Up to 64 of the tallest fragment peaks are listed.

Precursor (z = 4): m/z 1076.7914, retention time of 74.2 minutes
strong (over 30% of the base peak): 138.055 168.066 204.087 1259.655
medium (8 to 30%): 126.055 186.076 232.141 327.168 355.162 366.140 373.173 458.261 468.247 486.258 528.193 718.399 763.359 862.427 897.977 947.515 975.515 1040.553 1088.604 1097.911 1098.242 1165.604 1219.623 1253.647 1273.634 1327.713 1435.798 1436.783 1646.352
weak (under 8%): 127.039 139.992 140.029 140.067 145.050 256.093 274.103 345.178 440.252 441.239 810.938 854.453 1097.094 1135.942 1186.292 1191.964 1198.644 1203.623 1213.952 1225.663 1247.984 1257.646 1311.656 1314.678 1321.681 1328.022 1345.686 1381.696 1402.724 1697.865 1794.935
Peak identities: [(232.141, "y(2) +GR"), (763.359, "y(7)"), (862.427, "y(8) +V"), (975.515, "y(9) +I"), (1088.604, "y(10) +L"), (1225.663, "y(11) +H"), (1435.798, "y(13) +PL"), (718.399, "y(13)^2"), (810.938, "y(15)^2 +GQ"), (854.453, "y(16)^2 +S"), (1794.935, "y(17) +S"), (897.977, "y(17)^2"), (947.515, "y(18)^2 +V"), (1040.553, "y(19)^2 +W"), (1097.094, "y(20)^2 +L"), (274.103, "b(3) +EGS"), (373.173, "b(4) +V"), (486.258, "b(5) +I"), (1381.696, "b(13)"), (1436.783, "y(26)-H2O^2"), (256.093, "b(3)-H2O"), (355.162, "b(4)-H2O"), (468.247, "b(5)-H2O"), (345.178, "a(4)"), (458.261, "a(5)"), (138.055, "HexNAc fragment oxonium"), (168.066, "HexNAc-2H2O oxonium"), (186.076, "HexNAc-H2O oxonium"), (204.087, "HexNAc oxonium"), (366.140, "HexHexNAc oxonium"), (528.193, "Hex2HexNAc oxonium"), (1191.964, "Y0^3"), (1259.655, "Y1^3"), (327.168, "internal PTQ"), (440.252, "internal IPTQ")]
Putative IDs: {"EGSVIPTQRPN[Glycan:HexNAc2Hex2]TTLWVSSGQPLHLIVSLSEDGR": "strong, 90%"}
Modifications: an N-glycan of composition HexNAc2Hex2 on N11
Molecular formula: C184H299N47O71
Calculated monoisotopic mass: 4303.1231 Da
Mass error: +3.1 ppm
Matched intensity: 72%
Cleavages seen: 16 of 32
Protein's organism: Danio rerio
Order not shown by the fragments: E1-S3, P6-T13, G19-Q20, P21-L22, S27-D31, G32-R33

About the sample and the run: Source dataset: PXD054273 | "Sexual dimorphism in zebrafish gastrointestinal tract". Sample species: Danio rerio. GI tract homogenized in 1% SDS with sonication; proteins run ~2 cm into 12% SDS-PAGE, in-gel reduction, alkylation and trypsin digestion; peptides extracted with formic acid/acetonitrile; label-free LC-MS/MS on Q Exactive HF. Recorded for this sample: material: gastrointestinal tract. Digestion enzyme: trypsin. Fragmentation by HCD; spectra measured on Q Exactive HF.